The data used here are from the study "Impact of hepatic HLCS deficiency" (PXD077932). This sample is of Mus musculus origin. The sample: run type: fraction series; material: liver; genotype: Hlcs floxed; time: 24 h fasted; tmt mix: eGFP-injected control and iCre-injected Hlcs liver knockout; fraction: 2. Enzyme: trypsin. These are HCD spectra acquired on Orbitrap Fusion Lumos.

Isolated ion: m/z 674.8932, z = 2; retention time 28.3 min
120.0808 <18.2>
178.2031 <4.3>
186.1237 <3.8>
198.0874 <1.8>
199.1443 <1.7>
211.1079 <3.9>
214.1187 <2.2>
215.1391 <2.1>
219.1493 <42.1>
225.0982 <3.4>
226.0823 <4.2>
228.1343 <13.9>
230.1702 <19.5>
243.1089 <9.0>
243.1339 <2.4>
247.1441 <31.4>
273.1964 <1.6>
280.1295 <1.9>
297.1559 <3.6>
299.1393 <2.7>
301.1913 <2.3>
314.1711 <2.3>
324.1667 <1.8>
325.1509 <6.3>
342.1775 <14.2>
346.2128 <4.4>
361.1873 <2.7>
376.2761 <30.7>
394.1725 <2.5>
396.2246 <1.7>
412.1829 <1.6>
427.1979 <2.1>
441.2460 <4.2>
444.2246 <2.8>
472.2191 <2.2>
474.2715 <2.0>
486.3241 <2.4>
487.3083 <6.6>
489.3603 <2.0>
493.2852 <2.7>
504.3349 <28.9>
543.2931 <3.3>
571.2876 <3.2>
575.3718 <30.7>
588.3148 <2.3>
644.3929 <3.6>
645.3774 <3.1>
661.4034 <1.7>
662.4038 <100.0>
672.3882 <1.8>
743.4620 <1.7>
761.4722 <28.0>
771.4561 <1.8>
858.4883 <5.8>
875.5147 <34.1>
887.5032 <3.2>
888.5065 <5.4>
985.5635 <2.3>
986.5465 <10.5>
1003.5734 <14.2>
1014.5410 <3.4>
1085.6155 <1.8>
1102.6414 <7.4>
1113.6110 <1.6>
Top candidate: FVVQNVSAQK[TMT6plex], probability 0.99
PTMs: a TMT 6/10/11-plex tag on K10 | Formula: C58[13C]4H102N15[15N]O17 | Precursor error: +0.4 ppm | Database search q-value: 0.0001 | Protein: Heat shock protein 105 kDa (Hsph1, Q61699) | Location: 462-471 | Residues the ladder does not order: F1-V2
Fragment ions: 662.4038 (y4) | 219.1493 (a2) | 875.5147 (y6) | 247.1441 (b2) | 575.3718 (y3) | 376.2761 (y1) | 504.3349 (y2) | 761.4722 (y5) | 230.1702 (cleaved tag) | 120.0808 (immonium F) | 342.1775 (VQN internal) | 1003.5734 (y7) | 228.1343 (VQ internal) | 986.5465 (y7-NH3) | 243.1089 (QN internal) | 1102.6414 (y8) | 487.3083 (y2-NH3) | 858.4883 (y6-NH3) | 346.2128 (b3) | 441.2460 (VVQN internal) | 186.1237 (NV-CO internal) | 644.3929 (y4-H2O) | 571.2876 (b5-NH3) | 645.3774 (y4-NH3) | 493.2852 (y7-H2O^2+) | 486.3241 (y2-H2O) | 985.5635 (y7-H2O) | 588.3148 (b5) | 214.1187 (NV internal) | 474.2715 (b4) | 1085.6155 (y8-NH3) | 743.4620 (y5-H2O) | 199.1443 (VV internal)